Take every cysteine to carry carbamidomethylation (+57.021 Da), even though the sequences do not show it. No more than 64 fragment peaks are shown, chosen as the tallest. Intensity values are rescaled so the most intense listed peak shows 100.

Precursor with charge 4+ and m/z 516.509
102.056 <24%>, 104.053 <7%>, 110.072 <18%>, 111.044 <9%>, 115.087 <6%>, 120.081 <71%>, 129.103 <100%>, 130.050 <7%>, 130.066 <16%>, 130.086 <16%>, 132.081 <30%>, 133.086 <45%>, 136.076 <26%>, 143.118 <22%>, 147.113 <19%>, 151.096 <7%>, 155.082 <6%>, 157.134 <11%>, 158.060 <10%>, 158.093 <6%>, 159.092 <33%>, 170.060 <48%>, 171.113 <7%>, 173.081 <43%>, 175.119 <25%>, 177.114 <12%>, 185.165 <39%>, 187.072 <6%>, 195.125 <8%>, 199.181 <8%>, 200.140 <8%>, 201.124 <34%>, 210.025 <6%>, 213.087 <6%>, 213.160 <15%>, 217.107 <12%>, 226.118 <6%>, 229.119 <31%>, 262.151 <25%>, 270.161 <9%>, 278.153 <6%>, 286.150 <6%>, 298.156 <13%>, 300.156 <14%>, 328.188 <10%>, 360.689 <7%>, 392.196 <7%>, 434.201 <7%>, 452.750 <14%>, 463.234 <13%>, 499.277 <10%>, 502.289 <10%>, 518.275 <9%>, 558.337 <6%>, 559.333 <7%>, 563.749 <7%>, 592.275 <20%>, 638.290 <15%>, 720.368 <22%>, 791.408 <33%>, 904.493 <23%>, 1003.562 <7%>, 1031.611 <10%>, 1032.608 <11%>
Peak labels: 147.113 y1, 278.153 y2, 392.196 y3, 463.234 y4, 592.275 y5, 720.368 y6, 360.689 y6++, 791.408 y7, 904.493 y8, 452.750 y8++, 1003.562 y9, 502.289 y9++, 158.093 b2++, 129.103 y1-H2O, 130.086 y1-NH3, 298.156 b2-NH3, 300.156 internal-ADL, 328.188 internal-DLV, 102.056 imm E, 104.053 imm M, 159.092 imm W
Candidate: WKDSDEADLVLAKEANMK
How sure: 99%
Other contenders: n/a
Modified residues: none | Formula: C89H143N23O31S | Calculated mass: 2062.0041 Da | Backbone bonds with an ion: 10 of 17 | Protein match: Chromobox protein homolog 3 (CBX3, Q13185)

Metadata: The sample material stems from Homo sapiens. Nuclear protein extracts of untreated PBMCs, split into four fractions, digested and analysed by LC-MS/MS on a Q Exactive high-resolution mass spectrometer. The sample: material: peripheral blood mononuclear cells; treatment: untreated control; extract: nuclear proteins; method: Q Exactive LC-MS/MS. The peptides come from proteins digested with trypsin. Fragmentation technique: HCD.